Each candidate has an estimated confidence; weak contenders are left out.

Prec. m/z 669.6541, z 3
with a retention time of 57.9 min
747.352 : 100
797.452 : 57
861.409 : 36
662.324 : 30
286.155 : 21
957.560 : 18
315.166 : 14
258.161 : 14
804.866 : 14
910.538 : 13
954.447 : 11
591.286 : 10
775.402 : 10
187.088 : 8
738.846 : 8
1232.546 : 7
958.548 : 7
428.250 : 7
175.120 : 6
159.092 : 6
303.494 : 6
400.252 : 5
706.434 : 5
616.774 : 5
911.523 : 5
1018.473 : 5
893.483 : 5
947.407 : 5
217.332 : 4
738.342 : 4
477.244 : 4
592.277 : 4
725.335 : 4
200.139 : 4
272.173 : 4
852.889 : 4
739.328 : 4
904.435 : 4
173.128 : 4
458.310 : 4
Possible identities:
1. VWLDPNEINEIANTNSR, carrying a sodium ion in place of a proton (+21.982 Da) at an undetermined site: 90%
Protein match: Large ribosomal subunit protein eL19 (RpL19, P36241); Position in protein: 22-38; Organism: Drosophila melanogaster; Observed mass: 2005.940 Da
Peak identities:
imm(W): 159.092
y1: 175.120
a2: 258.161
b2: 286.155
y4: 477.244
y5: 591.286
y6: 662.324
y13-H2O^2: 738.342
y13-NH3^2: 738.846
y13^2: 747.352
y7: 775.402
y14^2: 804.866
y15-NH3^2: 852.889
y15^2: 861.409
y16^2: 954.447
b10: 1232.546

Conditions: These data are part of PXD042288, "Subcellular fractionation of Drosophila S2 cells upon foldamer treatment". Taxonomy: Drosophila melanogaster. Proteins were subjected to digestion with trypsin. Mass spectrometer: Q Exactive HF. Fragmentation method: HCD.